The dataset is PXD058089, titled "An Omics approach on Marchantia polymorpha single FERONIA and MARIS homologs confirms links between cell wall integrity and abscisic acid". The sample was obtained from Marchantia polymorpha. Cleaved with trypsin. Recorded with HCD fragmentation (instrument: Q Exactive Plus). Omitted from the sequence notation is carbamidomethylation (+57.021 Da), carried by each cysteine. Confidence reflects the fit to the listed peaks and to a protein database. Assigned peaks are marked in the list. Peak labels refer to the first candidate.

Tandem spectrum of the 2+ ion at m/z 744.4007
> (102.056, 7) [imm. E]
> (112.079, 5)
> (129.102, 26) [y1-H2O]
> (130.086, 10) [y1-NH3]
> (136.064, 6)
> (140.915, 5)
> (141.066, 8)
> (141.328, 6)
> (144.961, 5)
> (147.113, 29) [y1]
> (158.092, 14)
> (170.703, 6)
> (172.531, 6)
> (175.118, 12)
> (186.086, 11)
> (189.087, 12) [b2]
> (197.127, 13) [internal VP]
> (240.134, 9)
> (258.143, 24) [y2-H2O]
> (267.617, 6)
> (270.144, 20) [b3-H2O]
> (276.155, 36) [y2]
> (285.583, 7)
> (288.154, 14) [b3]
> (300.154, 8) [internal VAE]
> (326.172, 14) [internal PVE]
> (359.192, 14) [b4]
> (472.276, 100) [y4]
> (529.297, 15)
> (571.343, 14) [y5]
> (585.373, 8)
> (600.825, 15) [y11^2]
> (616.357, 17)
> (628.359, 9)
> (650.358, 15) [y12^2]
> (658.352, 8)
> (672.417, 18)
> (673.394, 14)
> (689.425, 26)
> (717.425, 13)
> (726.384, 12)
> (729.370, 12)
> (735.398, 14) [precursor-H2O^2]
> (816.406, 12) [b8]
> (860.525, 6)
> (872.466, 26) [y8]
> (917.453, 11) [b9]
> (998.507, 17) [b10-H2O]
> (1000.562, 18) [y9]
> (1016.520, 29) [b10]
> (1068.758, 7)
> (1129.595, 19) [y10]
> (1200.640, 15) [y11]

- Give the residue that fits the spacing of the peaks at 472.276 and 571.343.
  Peak-to-peak difference 99.067; matches valine (V), residue mass 99.068.

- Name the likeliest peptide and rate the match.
  STVAEKEATVPVEK (99%)

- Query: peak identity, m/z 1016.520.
  Ion: b10. m/z: 1016.520. Corresponds to the first 10 residues (STVAEKEATV), charge 1+.

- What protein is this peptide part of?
  Histidine kinase/HSP90-like ATPase domain-containing protein (AXG93_1217s1120, A0A176VSW0), residues 119 to 132; the same sequence is also encoded elsewhere (other genes: 1).

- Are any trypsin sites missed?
  The number of missed sites is 1: after K6.

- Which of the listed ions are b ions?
  b2, b3, b4, b8, b9 and b10.